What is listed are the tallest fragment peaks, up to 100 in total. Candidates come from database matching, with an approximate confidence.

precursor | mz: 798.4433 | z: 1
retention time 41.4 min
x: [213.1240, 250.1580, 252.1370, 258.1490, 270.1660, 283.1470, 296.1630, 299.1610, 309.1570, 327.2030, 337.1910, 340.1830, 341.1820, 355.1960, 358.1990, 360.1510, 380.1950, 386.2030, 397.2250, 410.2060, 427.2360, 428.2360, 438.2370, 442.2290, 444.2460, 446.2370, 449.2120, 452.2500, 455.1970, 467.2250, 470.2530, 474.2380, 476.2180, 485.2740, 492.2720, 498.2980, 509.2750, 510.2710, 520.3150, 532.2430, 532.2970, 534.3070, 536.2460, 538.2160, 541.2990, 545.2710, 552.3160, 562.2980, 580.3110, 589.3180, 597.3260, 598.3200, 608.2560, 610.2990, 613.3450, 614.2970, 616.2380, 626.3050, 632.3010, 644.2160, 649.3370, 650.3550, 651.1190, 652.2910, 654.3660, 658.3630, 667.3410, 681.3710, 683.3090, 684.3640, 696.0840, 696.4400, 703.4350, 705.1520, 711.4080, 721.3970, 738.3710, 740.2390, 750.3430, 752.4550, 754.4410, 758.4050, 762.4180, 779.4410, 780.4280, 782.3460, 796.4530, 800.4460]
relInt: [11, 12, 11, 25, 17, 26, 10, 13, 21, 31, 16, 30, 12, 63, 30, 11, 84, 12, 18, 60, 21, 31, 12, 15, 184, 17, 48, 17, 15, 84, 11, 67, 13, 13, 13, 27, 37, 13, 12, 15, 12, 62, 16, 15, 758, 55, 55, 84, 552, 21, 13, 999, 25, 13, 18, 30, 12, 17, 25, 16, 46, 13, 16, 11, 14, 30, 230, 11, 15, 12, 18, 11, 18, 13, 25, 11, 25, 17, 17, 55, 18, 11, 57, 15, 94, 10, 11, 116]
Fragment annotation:
252.14 GPP internal
258.15 b3+
309.16 GPPG internal
327.20 a4+
337.19 b4-H2O+
355.20 b4+
410.21 PPGAS internal
444.25 y5+
452.25 b5+
509.28 b6+
510.27 b6+ isotope
541.30 y6+
552.32 a7+
562.30 b7-H2O+
580.31 b7+
598.32 y7+
649.34 b8-H2O+
667.34 b8+
711.41 y8+
780.43 precursor-H2O+
Call: SLGPPGASL, very likely; or EKPPAGSI, long shot
More than one peptide fits the precursor and some of the fragments.
Modified residues: none | Elemental formula: C35H59N9O12 | Monoisotopic mass: 797.4283 Da | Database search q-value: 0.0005

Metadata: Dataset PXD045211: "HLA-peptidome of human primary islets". Organism(s): Homo sapiens. Conditions of this sample: material: pancreatic islets; clinical group: non-diabetic donor; treatment: none (untreated); extract: HLA class I-bound peptides (W6/32 immunoprecipitation). Data were acquired on peptides that had not been treated with a protease. The peptides were measured on timsTOF SCP.